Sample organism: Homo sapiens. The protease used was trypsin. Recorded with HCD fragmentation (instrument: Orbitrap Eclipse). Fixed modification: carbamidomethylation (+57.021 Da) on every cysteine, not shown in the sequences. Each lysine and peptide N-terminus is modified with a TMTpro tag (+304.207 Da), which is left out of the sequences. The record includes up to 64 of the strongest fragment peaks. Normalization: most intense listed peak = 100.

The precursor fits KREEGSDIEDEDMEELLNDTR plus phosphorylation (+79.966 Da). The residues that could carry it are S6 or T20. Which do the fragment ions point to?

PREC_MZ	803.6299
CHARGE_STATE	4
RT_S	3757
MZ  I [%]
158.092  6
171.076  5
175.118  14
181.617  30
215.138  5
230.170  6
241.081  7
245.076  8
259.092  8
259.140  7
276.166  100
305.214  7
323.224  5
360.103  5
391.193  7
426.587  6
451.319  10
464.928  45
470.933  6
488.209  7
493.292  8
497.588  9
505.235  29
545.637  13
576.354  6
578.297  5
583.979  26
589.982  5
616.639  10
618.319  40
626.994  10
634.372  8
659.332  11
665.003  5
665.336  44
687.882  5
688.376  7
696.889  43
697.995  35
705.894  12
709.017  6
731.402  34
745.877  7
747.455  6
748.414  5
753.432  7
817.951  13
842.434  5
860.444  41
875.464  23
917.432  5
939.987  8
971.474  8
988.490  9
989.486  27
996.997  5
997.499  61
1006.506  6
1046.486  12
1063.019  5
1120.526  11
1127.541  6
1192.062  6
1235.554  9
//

The modification is assigned to S6: KREEGS[Phospho]DIEDEDMEELLNDTR. The modification must be on S6, not on T20, to fit y2 at 276.166, y5 at 618.319 and y7 at 860.444.

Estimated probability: 99%
Explained peaks: y1-NH3 (158.092); y1 (175.118); int. EE-H2O (241.081); int. ED (245.076); int. EE (259.092); y2-NH3 (259.140); y2 (276.166); cleaved tag (305.214); int. DED (360.103); y3 (391.193); y4-NH3 (488.209); b7^3+ (497.588); y4 (505.235); b4^2+ (576.354); b9^3+ (578.297); b10^3+ (616.639); y5 (618.319); b7-H3PO4^2+ (696.889); b12^3+ (697.995); y6 (731.402); b7^2+ (745.877); b8-H3PO4^2+ (753.432); b9-H3PO4^2+ (817.951); y7-H2O (842.434); y7 (860.444); b10-H3PO4^2+ (875.464); b11-H3PO4^2+ (939.987); y8-H2O (971.474); y8 (989.486); b12-H3PO4^2+ (997.499); b12^2+ (1046.486); b13-H3PO4^2+ (1063.019); y9 (1120.526); b14-H3PO4^2+ (1127.541); b15-H3PO4^2+ (1192.062); y10 (1235.554)